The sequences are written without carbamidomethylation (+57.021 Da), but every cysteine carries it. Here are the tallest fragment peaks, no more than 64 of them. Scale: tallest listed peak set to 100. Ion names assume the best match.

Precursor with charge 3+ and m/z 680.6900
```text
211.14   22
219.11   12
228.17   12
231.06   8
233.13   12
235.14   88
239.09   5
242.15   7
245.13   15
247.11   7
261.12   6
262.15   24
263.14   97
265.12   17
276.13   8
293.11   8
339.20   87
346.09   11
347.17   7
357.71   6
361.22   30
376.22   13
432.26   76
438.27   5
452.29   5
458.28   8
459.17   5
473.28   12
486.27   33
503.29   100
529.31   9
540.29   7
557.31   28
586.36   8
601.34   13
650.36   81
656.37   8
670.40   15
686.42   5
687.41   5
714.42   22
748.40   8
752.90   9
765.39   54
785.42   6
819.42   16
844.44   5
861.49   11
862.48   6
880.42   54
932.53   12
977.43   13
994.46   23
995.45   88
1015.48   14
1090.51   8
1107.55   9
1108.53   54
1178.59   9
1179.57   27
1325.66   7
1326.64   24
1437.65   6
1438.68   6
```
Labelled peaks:
* 211.14 = int. IP
* 219.11 = int. FA
* 231.06 = int. N[+0.9840]D
* 235.14 = a2
* 242.15 = int. LQ
* 245.13 = b2-H2O
* 262.15 = y2
* 263.14 = b2
* 276.13 = int. QF
* 339.20 = int. PLQ
* 346.09 = int. N[+0.9840]DD
* 347.17 = int. QFA
* 361.22 = y3
* 376.22 = b3
* 432.26 = y4
* 452.29 = int. IPLQ
* 459.17 = int. LN[+0.9840]DD
* 473.28 = b4
* 486.27 = y5-NH3
* 503.29 = y5
* 557.31 = int. PLQFA
* 586.36 = b5
* 650.36 = y6
* 670.40 = int. PLQFAL
* 714.42 = b6
* 765.39 = y7
* 861.49 = b7
* 880.42 = y8
* 932.53 = b8
* 977.43 = y9-H2O
* 995.45 = y9
* 1108.53 = y10
* 1179.57 = y11
* 1326.64 = y12
* 1437.65 = y13-NH3
Rank 1: VYIPLQFALN[+0.9840]DDFAAVSR - very strong, 98%
Molecular formula: C95H142N22O28 | Error: +5.8 ppm | Bond coverage: 15 of 17 | Residues the ladder does not order: V1-Y2, S17-R18

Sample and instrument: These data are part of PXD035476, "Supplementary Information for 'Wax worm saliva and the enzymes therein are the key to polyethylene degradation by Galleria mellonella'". The sample derives from Galleria mellonella. Digestion protease: trypsin. Which instrument? Q Exactive HF.